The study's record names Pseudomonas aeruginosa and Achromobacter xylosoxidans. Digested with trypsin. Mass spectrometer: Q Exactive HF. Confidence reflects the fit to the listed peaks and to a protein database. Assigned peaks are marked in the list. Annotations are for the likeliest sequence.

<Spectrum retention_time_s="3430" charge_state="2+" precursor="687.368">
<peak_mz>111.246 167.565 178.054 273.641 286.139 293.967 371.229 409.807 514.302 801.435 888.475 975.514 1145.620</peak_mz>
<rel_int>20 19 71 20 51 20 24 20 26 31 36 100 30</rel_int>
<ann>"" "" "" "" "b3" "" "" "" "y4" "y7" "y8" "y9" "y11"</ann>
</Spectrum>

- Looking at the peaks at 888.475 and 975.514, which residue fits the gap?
  The distance between the peaks is 87.039, which fits the residue mass of serine (S), 87.032.

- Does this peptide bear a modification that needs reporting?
  No, there is none to report.

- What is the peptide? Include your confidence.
  IDGLSSSSLPLER (confident, 99%)

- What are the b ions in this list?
  b3.